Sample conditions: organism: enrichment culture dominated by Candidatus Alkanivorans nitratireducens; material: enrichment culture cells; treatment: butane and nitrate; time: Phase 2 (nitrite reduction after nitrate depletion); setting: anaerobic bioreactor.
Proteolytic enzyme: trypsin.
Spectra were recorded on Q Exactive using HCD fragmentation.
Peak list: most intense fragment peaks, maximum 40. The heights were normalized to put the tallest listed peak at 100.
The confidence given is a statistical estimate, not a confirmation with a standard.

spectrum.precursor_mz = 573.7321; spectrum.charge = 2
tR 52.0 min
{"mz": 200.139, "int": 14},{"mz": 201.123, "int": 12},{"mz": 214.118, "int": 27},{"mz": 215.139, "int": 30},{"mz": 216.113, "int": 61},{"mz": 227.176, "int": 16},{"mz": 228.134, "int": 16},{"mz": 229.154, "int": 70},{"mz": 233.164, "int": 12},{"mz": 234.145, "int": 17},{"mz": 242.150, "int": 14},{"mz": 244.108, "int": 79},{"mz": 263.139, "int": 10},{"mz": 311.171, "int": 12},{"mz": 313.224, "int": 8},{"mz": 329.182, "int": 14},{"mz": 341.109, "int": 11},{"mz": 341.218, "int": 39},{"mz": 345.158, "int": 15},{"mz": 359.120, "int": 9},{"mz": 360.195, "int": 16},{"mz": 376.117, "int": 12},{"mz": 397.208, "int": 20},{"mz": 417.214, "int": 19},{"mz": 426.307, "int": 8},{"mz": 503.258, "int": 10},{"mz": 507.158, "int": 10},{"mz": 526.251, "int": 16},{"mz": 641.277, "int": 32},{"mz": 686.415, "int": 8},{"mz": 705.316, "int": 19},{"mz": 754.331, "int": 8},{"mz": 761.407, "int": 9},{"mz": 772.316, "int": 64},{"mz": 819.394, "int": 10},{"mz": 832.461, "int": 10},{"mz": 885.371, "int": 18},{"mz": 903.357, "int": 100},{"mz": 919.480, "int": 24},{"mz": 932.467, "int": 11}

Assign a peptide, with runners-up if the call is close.
1. GWMMDEYSK - very strong

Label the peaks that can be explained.
216.113 a2, 234.145 y2, 244.108 b2, 376.117 internal MDE, 397.208 y3, 507.158 internal MMDE, 526.251 y4, 641.277 y5, 772.316 y6, 903.357 y7

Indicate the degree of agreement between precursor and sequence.
With a calculated m/z of 573.7334, the error comes to -2.2 ppm.

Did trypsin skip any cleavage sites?
It has none.